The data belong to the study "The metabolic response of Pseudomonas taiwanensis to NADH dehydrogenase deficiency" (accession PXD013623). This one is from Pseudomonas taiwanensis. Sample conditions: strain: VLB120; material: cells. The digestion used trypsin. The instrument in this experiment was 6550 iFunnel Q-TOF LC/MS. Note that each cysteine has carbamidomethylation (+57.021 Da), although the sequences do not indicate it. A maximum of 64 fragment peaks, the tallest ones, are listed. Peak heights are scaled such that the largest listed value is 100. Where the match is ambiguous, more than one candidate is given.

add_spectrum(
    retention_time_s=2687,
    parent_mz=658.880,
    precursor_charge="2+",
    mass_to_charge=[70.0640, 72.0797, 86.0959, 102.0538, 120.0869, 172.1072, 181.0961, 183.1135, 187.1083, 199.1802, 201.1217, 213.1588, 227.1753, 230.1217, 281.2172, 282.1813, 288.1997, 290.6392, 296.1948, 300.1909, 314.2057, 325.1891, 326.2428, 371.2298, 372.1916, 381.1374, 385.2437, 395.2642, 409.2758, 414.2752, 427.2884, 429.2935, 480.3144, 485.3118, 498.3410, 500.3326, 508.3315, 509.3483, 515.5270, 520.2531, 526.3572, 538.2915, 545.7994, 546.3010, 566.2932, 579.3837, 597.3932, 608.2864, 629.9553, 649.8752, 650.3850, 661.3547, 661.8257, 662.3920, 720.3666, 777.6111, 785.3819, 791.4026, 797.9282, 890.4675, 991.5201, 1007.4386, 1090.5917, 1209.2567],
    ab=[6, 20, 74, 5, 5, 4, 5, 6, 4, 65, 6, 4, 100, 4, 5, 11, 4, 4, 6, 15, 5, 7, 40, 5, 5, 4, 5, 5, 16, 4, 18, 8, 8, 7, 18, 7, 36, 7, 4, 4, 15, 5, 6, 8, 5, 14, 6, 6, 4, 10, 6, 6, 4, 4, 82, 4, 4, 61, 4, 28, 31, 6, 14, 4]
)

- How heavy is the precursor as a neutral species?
  Computed: 1315.745 Da. Method: (m/z − 1.00728) × 2.

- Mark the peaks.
  227.18,b2
720.37,y6
86.10,imm. L/I
199.18,a2
791.40,y7
326.24,b3
991.52,y9
890.47,y8
72.08,imm. V
427.29,b4
409.28,b4-18
526.36,b5
300.19,int(VTV)
579.38,b6-18
1090.59,y10
282.18,int(VTV-18)
649.88,precursor-18^2
183.11,int(VT-18)
296.19,int(LVT-18)
545.80,y10^2
70.06,imm. P
597.39,b6
201.12,int(VT)
371.23,int(VTVA)
314.21,int(LVT)
213.16,int(LV)
288.20,y2

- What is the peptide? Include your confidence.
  {"LLVTVAPDGYLR": 0.99}